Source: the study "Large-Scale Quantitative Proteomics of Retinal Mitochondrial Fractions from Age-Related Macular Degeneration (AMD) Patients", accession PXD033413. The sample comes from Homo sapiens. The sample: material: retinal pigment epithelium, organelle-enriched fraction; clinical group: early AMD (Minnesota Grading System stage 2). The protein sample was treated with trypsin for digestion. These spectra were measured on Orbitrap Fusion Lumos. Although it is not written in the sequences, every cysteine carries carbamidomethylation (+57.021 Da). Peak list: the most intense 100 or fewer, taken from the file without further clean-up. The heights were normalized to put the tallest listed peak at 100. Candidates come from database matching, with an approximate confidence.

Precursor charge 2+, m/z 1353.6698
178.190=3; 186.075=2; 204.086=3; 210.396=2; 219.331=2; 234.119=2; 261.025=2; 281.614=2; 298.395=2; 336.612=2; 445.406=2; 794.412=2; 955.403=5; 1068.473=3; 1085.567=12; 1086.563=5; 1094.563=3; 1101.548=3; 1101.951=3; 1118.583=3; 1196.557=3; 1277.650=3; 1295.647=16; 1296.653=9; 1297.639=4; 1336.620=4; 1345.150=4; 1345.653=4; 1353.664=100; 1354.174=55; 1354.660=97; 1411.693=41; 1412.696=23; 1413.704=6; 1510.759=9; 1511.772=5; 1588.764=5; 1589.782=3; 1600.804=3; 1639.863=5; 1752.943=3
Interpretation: IEYDTFGELKVPNDKYYGAQTVR (good)
Modifications: none
Molecular formula: C123H184N30O39
Matched intensity: 64%
Bonds covered: 6 of 22
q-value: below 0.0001
Protein: Fumarate hydratase, mitochondrial (FH, P07954)
Location: 52-74
Fragment ions:
794.412: y7
955.403: b8
1068.473: b9
1085.567: y9
1086.563: y9 isotope
1295.647: b11
1296.653: b11 isotope
1345.150: precursor-17(2+)
1345.653: precursor-17(2+) isotope
1353.664: precursor(2+)
1354.174: precursor(2+) isotope
1411.693: y12
1412.696: y12 isotope
1413.704: y12 2nd isotope
1510.759: y13
1511.772: y13 isotope